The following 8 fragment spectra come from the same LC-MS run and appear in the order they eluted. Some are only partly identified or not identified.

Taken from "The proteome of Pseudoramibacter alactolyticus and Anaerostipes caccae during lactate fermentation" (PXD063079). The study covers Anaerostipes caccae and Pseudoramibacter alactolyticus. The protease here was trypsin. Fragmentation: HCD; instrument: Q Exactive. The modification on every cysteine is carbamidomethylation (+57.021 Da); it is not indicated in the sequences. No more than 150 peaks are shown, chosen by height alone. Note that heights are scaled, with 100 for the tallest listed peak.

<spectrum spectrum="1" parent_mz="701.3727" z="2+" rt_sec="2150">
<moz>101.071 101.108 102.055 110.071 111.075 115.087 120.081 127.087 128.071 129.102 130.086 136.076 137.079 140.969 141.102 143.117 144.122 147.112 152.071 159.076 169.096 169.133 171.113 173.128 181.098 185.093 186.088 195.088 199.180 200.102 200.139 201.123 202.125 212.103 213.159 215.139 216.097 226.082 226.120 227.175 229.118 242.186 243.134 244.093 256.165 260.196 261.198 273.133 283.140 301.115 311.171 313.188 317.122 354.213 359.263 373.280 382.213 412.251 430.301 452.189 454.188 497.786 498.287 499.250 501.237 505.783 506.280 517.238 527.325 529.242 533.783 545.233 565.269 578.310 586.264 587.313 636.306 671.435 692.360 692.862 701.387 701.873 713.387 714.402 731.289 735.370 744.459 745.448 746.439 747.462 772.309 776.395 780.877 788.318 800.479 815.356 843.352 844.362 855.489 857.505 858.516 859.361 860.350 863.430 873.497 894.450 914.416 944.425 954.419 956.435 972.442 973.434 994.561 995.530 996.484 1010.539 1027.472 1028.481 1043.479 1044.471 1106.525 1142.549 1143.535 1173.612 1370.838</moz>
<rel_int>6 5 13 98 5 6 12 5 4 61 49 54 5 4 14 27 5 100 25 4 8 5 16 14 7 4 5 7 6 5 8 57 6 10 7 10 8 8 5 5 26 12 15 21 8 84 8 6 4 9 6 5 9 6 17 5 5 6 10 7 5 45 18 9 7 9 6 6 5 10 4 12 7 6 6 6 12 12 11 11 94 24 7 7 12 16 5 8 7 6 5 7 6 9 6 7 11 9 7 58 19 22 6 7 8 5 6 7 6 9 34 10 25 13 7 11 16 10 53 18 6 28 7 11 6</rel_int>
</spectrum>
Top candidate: no confident match

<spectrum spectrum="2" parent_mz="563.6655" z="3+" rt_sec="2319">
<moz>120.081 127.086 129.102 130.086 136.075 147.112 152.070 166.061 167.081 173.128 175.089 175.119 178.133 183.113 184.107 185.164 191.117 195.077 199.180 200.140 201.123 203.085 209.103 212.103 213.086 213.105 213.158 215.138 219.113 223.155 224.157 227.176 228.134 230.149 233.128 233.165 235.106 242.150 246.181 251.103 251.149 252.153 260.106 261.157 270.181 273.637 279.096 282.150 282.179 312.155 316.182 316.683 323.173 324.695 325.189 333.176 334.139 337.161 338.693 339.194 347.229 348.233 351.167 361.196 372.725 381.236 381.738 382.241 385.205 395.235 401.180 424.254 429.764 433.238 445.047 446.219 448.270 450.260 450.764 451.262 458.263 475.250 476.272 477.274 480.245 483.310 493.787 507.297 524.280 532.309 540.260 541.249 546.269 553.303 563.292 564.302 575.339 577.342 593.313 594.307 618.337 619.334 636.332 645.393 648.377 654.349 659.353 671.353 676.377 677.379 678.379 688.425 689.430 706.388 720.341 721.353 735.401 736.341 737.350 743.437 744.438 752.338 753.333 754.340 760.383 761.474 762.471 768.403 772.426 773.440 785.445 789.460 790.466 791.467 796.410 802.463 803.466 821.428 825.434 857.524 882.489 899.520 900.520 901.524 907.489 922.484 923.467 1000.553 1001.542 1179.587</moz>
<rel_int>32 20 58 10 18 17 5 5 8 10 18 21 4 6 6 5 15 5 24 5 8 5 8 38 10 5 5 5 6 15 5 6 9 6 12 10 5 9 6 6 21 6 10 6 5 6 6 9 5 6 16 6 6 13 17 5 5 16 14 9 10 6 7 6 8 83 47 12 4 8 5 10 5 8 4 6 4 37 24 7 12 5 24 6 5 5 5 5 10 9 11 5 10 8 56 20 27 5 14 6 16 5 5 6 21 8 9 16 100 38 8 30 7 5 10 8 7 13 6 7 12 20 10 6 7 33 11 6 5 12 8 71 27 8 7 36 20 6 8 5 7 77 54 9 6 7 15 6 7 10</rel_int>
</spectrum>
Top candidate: KRYDLIPNLVETVK as its M+1 isotope - confident, 99%
Peak identities:
mz,ion
129.102,y1-H2O
130.086,y1-NH3
136.075,immonium Y
147.112,y1
246.181,y2
273.637,b4-NH3²⁺
282.150,b4²⁺
325.189,internal-IPN
338.693,b5²⁺
339.194,b5²⁺ 13C
347.229,y3
395.235,b6²⁺
424.254,internal-PNLV
448.270,b3
450.260,y8²⁺
450.764,y8²⁺ 13C
451.262,y8²⁺ 13C2
458.263,y4-H2O
476.272,y4
477.274,y4 13C
546.269,b4-NH3
575.339,y5
654.349,internal-PNLVET
659.353,b5-NH3
676.377,b5
677.379,b5 13C
678.379,b5 13C2
688.425,y6
689.430,y6 13C
772.426,b6-NH3
785.445,y7-NH3
789.460,b6
790.466,b6 13C
791.467,b6 13C2
802.463,y7
803.466,y7 13C
882.489,y8-NH3
899.520,y8
900.520,y8 13C
901.524,y8 13C2
1000.553,b8

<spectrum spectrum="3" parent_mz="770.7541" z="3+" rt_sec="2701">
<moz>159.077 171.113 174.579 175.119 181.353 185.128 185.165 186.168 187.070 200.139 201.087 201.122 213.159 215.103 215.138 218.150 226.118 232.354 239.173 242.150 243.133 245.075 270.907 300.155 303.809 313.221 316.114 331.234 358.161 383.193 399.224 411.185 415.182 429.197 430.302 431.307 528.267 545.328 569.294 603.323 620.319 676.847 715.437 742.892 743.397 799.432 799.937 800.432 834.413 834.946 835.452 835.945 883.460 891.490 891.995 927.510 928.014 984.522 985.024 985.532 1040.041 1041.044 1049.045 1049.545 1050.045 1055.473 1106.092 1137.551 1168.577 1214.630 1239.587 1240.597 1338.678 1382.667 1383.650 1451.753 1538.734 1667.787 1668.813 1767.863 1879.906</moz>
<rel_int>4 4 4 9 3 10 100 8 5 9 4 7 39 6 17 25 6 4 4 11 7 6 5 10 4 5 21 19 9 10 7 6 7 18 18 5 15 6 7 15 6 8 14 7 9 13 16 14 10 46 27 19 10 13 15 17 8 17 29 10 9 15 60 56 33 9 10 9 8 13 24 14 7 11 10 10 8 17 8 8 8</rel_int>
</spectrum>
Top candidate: VIEDAIALNRPDATDGLDVLAK as its M+1 isotope - confident, 99%
Peak identities:
mz,ion
159.077,internal-DA-CO
171.113,internal-GL
185.128,internal-AI
185.165,a2
186.168,a2 13C
187.070,internal-DA
200.139,y2-H2O
201.122,y2-NH3
213.159,b2
215.103,internal-DV
215.138,internal-IE-CO
218.150,y2
243.133,internal-IE
245.075,internal-ED
300.155,internal-DAI
313.221,y3-H2O
316.114,internal-EDA
331.234,y3
358.161,internal-IED
399.224,internal-DVLA
429.197,internal-IEDA
430.302,y4
431.307,y4 13C
528.267,b5
545.328,y5
715.437,y7
742.892,y14²⁺
743.397,y14²⁺ 13C
799.432,y15²⁺
799.937,y15²⁺ 13C
800.432,y15²⁺ 13C2
834.946,y16²⁺
835.452,y16²⁺ 13C
891.490,y17²⁺
891.995,y17²⁺ 13C
984.522,y19²⁺
985.024,y19²⁺ 13C
985.532,y19²⁺ 13C2
1040.041,y20-H2O²⁺
1049.045,y20²⁺
1049.545,y20²⁺ 13C
1050.045,y20²⁺ 13C2
1214.630,y12

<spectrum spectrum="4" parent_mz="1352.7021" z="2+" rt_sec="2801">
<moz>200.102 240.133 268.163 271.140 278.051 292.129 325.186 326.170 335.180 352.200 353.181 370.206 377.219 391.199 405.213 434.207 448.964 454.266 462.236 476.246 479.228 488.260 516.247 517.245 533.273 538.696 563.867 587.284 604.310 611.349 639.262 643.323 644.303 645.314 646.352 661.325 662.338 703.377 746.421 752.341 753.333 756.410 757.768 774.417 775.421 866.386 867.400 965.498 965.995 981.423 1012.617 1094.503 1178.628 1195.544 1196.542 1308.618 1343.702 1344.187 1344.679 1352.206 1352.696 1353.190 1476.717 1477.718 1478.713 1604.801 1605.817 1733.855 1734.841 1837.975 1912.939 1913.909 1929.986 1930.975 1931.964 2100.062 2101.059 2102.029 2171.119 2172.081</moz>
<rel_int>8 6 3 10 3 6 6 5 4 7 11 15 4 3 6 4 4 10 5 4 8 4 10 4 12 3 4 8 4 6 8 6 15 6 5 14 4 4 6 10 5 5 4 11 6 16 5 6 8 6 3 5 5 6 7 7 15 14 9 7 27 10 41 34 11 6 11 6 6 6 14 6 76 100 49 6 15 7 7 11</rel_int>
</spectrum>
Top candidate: QAAVYAGIPVEKPALTLN[+0.9840]NLCGSGMK as its M+1 isotope - fairly confident, 90%
Peak identities:
mz,ion
200.102,b2
271.140,b3
292.129,internal-YAG
326.170,internal-PVE
335.180,y3
352.200,b4-H2O
353.181,b4-NH3
370.206,b4
391.199,internal-VYAG
405.213,internal-AAVY
454.266,internal-PVEK
479.228,y5
516.247,b5-NH3
517.245,b5-NH3 13C
533.273,b5
587.284,b6-NH3
604.310,b6
639.262,y6
643.323,b7-H2O
644.303,b7-NH3
661.325,b7
746.421,b15-NH3²⁺
752.341,y7
756.410,b8-H2O
774.417,b8
775.421,b8 13C
866.386,y8
965.498,y18²⁺
965.995,y18²⁺ 13C
981.423,y9
1094.503,y10
1195.544,y11
1196.542,y11 13C
1308.618,y12
1343.702,precursor-NH3²⁺
1476.717,y14
1477.718,y14 13C
1478.713,y14 13C2
1604.801,y15
1605.817,y15 13C
1733.855,y16
1837.975,b18
1912.939,y18-NH3
1929.986,y18
1930.975,y18 13C
1931.964,y18 13C2
2100.062,y20
2101.059,y20 13C
2171.119,y21

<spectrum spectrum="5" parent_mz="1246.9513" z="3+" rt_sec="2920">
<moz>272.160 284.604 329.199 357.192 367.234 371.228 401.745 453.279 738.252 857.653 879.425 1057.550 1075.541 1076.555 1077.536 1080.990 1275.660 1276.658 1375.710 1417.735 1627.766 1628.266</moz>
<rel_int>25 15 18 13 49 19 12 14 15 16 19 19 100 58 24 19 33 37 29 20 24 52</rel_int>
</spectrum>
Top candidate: ALSLVPIHEEMHQVEN[+0.9840]WDYAVTVPVKDDKMDK as its M+1 isotope - doubtful, 30%; or ALSLVPIHEEMHQVENWDYAVTVPVKDDKMDK as its M+2 isotope - doubtful, 20%; or ALSLVPIHEEMHQ[+0.9840]VENWDYAVTVPVKDDKMDK as its M+1 isotope - doubtful, 10%
Either deamidation, or the instrument picked a heavier isotope.
Peak identities under the best match:
mz,ion
272.160,b3
367.234,b4-H2O
371.228,internal-AVTV
879.425,y7
1075.541,y9
1275.660,y11
1276.658,y11 13C
1627.766,y27²⁺
1628.266,y27²⁺ 13C

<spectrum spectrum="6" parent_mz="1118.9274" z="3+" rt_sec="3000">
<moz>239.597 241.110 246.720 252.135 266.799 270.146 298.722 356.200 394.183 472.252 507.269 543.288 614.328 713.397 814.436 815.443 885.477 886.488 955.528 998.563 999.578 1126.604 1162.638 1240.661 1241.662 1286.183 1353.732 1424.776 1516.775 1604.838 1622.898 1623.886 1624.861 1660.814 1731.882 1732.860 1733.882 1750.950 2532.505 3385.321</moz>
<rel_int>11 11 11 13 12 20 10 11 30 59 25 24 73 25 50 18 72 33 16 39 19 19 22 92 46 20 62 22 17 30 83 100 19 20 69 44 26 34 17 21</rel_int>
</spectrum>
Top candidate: ANAHILDKVTVDYYGAPTAINQLATVAAPEAR as its M+1 isotope - confident, 99%
Peak identities:
mz,ion
252.135,internal-APT-H2O
270.146,internal-APT
394.183,b4
472.252,y4
507.269,b5
543.288,y5
614.328,y6
713.397,y7
814.436,y8
815.443,y8 13C
885.477,y9
998.563,y10
1126.604,y11
1162.638,b11
1240.661,y12
1241.662,y12 13C
1353.732,y13
1424.776,y14
1622.898,y16
1660.814,b15
1731.882,b16
1750.950,y18

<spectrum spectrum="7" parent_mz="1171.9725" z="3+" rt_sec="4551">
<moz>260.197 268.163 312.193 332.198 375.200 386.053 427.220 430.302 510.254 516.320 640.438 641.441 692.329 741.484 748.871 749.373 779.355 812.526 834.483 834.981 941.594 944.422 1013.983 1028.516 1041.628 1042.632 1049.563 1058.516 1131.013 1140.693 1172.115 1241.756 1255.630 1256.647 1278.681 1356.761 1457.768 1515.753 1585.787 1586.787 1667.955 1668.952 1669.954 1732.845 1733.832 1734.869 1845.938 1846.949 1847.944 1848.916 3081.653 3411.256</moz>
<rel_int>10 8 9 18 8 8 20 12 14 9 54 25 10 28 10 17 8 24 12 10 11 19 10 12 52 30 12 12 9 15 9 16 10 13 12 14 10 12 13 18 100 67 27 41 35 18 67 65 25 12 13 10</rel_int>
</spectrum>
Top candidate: AFLLASWPTHMTGTAFIPLTDTVTQATPLGILK as its M+1 isotope - fairly confident, 90%
Peak identities:
mz,ion
260.197,y2
268.163,internal-PLG
312.193,internal-PLT
332.198,b3
427.220,internal-PLTD
430.302,y4
516.320,b5
640.438,y6
641.441,y6 13C
741.484,y7
748.871,b14-H2O²⁺
749.373,b14-H2O²⁺ 13C
812.526,y8
834.483,y16²⁺
834.981,y16²⁺ 13C
1041.628,y10
1042.632,y10 13C
1140.693,y11
1241.756,y12
1255.630,b11
1356.761,y13
1585.787,b15
1586.787,b15 13C
1667.955,y16
1668.952,y16 13C
1669.954,y16 13C2
1732.845,b16
1845.938,b17
1846.949,b17 13C
1847.944,b17 13C2

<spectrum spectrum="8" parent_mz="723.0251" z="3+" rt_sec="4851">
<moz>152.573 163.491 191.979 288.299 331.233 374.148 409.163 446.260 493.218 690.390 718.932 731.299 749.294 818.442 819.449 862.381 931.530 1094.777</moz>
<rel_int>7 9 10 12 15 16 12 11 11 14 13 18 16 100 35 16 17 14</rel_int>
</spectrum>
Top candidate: ASFGEEQLMQNIGAMLDALK as its M+1 isotope - fairly confident, 90%
Peak identities:
mz,ion
331.233,y3
374.148,internal-MQN
446.260,y4
690.390,y6
731.299,b7-H2O
818.442,y8
819.449,y8 13C
862.381,b8
931.530,y9